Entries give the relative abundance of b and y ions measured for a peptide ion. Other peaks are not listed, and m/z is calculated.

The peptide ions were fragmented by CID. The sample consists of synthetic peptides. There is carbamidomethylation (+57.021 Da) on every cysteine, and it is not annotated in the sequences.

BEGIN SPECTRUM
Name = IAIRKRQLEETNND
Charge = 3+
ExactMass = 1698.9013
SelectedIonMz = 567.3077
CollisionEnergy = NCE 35
  peak_mz    Height assignment
=============================
 185.1284         2       b2+
 248.0877         5       y2+
 291.7079         1      b5++
 298.2125         1       b3+
 362.1306         1       y3+
 369.7585         1      b6++
 433.7878         1      b7++
 454.3136         1       b4+
 463.1783         1       y4+
 490.3298         6      b8++
 554.8511         6      b9++
 559.7573         1      y9++
 582.4086         1       b5+
 592.2209         1       y5+
 619.3724        23     b10++
 623.8047         1     y10++
 669.8962        16     b11++
 701.8553         1     y11++
 721.2635         1       y6+
 726.9177       100     b12++
 738.5097         1       b6+
 758.3973         3     y12++
 783.9391        66     b13++
 793.9159         2     y13++
 834.3476         1       y7+
 962.4061         1       y8+
END SPECTRUM

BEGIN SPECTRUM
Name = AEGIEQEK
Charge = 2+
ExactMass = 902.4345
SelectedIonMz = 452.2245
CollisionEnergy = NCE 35
  peak_mz    Height assignment
=============================
 147.1128         2       y1+
 201.0870        33       b2+
 258.1085         6       b3+
 267.1319         1      y4++
 276.1554         3       y2+
 323.6740         1      y5++
 352.1847         2      y6++
 371.1925        22       b4+
 404.2140         7       y3+
 416.7060         7      y7++
 500.2351         4       b5+
 533.2566        41       y4+
 628.2937         2       b6+
 646.3406         4       y5+
 703.3621       100       y6+
 757.3363         4       b7+
 832.4047         1       y7+
END SPECTRUM

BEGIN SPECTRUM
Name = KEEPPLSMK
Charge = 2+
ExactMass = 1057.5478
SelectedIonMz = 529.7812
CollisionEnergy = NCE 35
  peak_mz    Height assignment
=============================
 258.1448         5       b2+
 278.1533         5       y2+
 288.1647         1      y5++
 291.1501         1      b5++
 336.6911         3      y6++
 347.6921         1      b6++
 365.1853         9       y3+
 387.1874        17       b3+
 391.2082         1      b7++
 401.2124         1      y7++
 465.7337         1      y8++
 478.2694         1       y4+
 484.2402         1       b4+
 575.3221         5       y5+
 581.2930         1       b5+
 672.3749        96       y6+
 694.3770         7       b6+
 781.4091         9       b7+
 801.4175        54       y7+
 912.4495        28       b8+
 930.4601       100       y8+
END SPECTRUM

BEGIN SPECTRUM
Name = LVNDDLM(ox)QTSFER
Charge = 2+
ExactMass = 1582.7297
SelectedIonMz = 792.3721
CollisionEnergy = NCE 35
  peak_mz    Height assignment
=============================
 304.1616        12       y2+
 327.2027         5       b3+
 384.1878         1      y6++
 442.2296         8       b4+
 451.2299        25       y3+
 457.7055         2      y7++
 514.2475         1      y8++
 538.2620        67       y4+
 557.2566        12       b5+
 571.7610         5      y9++
 629.2744         2     y10++
 639.3097        56       y5+
 670.3406        13       b6+
 686.2959       100     y11++
 735.8301        11     y12++
 767.3682        59       y6+
 817.3760        13       b7+
 914.4036        74       y7+
 945.4346        16       b8+
1027.4877        34       y8+
1046.4823        18       b9+
1133.5143         7      b10+
1142.5146        34       y9+
1257.5416        26      y10+
1280.5828         5      b11+
1371.5845        40      y11+
1409.6254        12      b12+
1470.6530         1      y12+
END SPECTRUM

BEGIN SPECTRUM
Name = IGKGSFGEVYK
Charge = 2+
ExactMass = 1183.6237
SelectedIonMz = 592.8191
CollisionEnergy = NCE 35
  peak_mz    Height assignment
=============================
 171.1128         1       b2+
 222.1343         1      b5++
 298.1579         1      y5++
 299.2078         7       b3+
 310.1761        12       y2+
 356.2292         6       b4+
 371.6921         1      y6++
 409.2445         9       y3+
 415.2082         1      y7++
 438.2347         1      b9++
 443.2613         4       b5+
 443.7189         4      y8++
 507.7664        85      y9++
 519.7664        11     b10++
 536.2771        85     y10++
 538.2871         3       y4+
 595.3086         1       y5+
 647.3511         2       b7+
 742.3770        14       y6+
 776.3937         9       b8+
 829.4091        18       y7+
 875.4622        17       b9+
 886.4305       100       y8+
1014.5255         3       y9+
1038.5255        14      b10+
1071.5470         6      y10+
END SPECTRUM

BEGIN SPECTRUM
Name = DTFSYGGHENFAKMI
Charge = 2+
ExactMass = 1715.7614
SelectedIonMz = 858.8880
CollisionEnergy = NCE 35
  peak_mz    Height assignment
=============================
 263.1424         3       y2+
 364.1503         1       b3+
 391.2374         6       y3+
 433.1774         3      b8++
 451.1823         2       b4+
 462.2745         5       y4+
 495.2473         2      y8++
 552.2687         2     y10++
 609.3429         5       y5+
 614.2457         5       b5+
 628.2543         5     b11++
 633.8004         4     y11++
 663.7729         2     b12++
 671.2672         3       b6+
 677.3165         7     y12++
 723.3858         8       y6+
 728.2886        27       b7+
 750.8506        15     y13++
 793.3406       100     b14++
 801.3745        47     y14++
 852.4284         3       y7+
 865.3475         3       b8+
 989.4873         6       y8+
 994.3901         9       b9+
1046.5088        13       y9+
1103.5303        20      y10+
1108.4330         6      b10+
1255.5015        15      b11+
1266.5936         7      y11+
1326.5386        53      b12+
1353.6256         4      y12+
1454.6335         6      b13+
1500.6940         1      y13+
1585.6740         1      b14+
END SPECTRUM

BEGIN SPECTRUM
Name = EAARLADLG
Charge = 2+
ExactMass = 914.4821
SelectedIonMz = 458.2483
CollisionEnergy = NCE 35
  peak_mz    Height assignment
=============================
 189.1234        27       y2+
 201.0870        12       b2+
 271.1583         1      b5++
 272.1241         1       b3+
 304.1503        32       y3+
 358.2085         2      y7++
 364.1903         3      b7++
 375.1874         5       y4+
 393.7271         1      y8++
 420.7323       100      b8++
 428.2252         2       b4+
 488.2715         6       y5+
 541.3093         3       b5+
 612.3464        20       b6+
 644.3726         7       y6+
 715.4097         8       y7+
 727.3734        19       b7+
 786.4468         1       y8+
 840.4574         1       b8+
END SPECTRUM

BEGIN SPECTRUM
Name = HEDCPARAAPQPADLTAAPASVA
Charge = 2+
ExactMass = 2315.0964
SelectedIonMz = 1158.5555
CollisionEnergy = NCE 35
  peak_mz    Height assignment
=============================
 382.1357         5       b3+
 444.2453        23       y5+
 515.2824         9       y6+
 542.1664         2       b4+
 586.3195         2       y7+
 687.3672         2       y8+
 701.3201         1     b13++
 710.2562         2       b6+
 800.4512         9       y9+
 815.3755         5     b15++
 839.4496         1     y18++
 865.8994        10     b16++
 866.3574        12       b7+
 887.9760         4     y19++
 901.4180        21     b17++
 915.4782         2      y10+
 937.3945       100       b8+
 985.4629         8     b19++
 986.5153         3      y11+
1008.4316        47       b9+
1025.5048         2     y21++
1083.5681        17      y12+
1090.0260         2     y22++
1105.4844        68      b10+
1211.6266         1      y13+
1233.5430        37      b11+
1308.6794        23      y14+
1330.5957         1      b12+
1379.7166         5      y15+
1401.6328         8      b13+
1450.7537         2      y16+
1516.6598        35      b14+
1606.8547         5      y17+
1629.7438         9      b15+
1677.8918         1      y18+
1730.7915         6      b16+
1774.9446         4      y19+
1801.8286        15      b17+
1872.8657        42      b18+
1934.9752        10      y20+
END SPECTRUM